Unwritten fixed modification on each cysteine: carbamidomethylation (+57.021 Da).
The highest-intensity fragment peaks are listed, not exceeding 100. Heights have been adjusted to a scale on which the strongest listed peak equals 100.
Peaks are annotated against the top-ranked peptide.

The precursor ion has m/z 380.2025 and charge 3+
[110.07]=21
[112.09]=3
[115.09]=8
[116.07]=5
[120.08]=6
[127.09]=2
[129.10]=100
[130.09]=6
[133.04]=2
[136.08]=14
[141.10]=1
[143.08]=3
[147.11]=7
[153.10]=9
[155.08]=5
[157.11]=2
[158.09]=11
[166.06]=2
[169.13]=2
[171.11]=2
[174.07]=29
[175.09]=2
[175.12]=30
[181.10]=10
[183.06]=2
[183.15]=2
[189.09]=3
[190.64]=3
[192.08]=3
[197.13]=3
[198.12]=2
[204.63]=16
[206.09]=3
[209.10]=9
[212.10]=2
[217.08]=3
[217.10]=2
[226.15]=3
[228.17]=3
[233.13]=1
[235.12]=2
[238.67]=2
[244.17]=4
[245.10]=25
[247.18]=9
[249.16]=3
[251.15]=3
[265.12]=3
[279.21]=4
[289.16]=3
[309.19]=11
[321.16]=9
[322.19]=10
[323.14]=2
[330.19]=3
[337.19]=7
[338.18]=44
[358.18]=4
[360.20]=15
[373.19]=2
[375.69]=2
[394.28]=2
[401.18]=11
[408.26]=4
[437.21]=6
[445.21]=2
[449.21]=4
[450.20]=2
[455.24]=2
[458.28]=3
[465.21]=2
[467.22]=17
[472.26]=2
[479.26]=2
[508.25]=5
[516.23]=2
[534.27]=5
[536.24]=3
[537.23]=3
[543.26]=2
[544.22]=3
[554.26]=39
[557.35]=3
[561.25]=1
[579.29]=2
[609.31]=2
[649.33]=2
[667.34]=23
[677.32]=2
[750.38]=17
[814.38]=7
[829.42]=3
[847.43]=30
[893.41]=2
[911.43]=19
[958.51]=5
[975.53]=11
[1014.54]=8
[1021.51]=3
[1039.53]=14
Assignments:
* 175.12 = y1 +R
* 338.18 = y2 +Y
* 467.22 = y3 +E
* 554.26 = y4 +S
* 667.34 = y5 +I
* 814.38 = y6 +M(ox)
* 911.43 = y7 +P
* 1039.53 = y8 +K
* 228.17 = b2 +VK
* 472.26 = b4 +PM(ox)
* 157.11 = y1-H2O
* 158.09 = y1-NH3
* 321.16 = y2-NH3
* 449.21 = y3-H2O
* 536.24 = y4-H2O
* 537.23 = y4-NH3
* 649.33 = y5-H2O
* 750.38 = y6-CH4SO
* 847.43 = y7-CH4SO
* 893.41 = y7-H2O
* 975.53 = y8-CH4SO
* 1021.51 = y8-H2O
* 408.26 = b4-CH4SO
* 455.24 = b4-NH3
* 358.18 = int. PM(ox)I
* 373.19 = int. KPM(ox)
* 445.21 = int. PM(ox)IS
* 112.09 = Imm-R-NH3
* 136.08 = Imm-Y
Sequences that fit:
  VKPM(ox)ISEYR: 99%
Calculated mass: 1137.5852 Da
Error: +0.4 ppm
Species: Spodoptera frugiperda
Measured neutral mass: 1137.586 Da
Order taken from the database: none

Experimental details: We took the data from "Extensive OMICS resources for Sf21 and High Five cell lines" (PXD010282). The study covers Spodoptera frugiperda and Trichoplusia ni. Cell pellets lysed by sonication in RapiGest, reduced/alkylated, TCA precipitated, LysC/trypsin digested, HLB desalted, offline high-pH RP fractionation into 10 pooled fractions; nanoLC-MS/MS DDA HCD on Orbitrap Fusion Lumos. Sample details: strain: Sf21; material: cells; extract: tryptic peptides, high pH reversed-phase prefractionated; method: MaxQuant Andromeda peak list, HCD FTMS. The digest was prepared with trypsin. Fragment m/z values are singly charged equivalents where a charge could be assigned, and as recorded otherwise.